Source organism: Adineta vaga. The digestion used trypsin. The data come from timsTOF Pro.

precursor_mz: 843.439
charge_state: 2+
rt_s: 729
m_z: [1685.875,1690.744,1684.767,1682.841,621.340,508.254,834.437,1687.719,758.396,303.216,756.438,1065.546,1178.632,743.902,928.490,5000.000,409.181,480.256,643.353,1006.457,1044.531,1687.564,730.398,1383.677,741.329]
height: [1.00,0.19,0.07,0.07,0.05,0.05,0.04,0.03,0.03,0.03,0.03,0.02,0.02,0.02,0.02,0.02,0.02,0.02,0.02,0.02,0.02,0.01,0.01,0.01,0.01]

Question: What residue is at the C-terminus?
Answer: Arginine (R)

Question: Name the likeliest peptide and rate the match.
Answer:
  AEAHVLHGDIPQDKR 99%

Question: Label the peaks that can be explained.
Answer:
303.216 y2
409.181 b4
480.256 a5
508.254 b5
621.340 b6
643.353 y5
730.398 a7
756.438 y6
758.396 b7
834.437 precursor-H2O++
928.490 y8
1065.546 y9
1178.632 y10
1383.677 b13
1685.875 precursor

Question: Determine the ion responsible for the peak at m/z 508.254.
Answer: At m/z 508.254: b5, corresponding to the first 5 residues (AEAHV), charge 1+.

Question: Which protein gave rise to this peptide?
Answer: RNA helicase (EDS130_LOCUS4248, A0A813RS35, Adineta ricciae), residues 322 to 336 (not unique: other genes encoding it, 7).

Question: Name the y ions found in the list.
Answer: y2, y5, y6, y8, y9 and y10.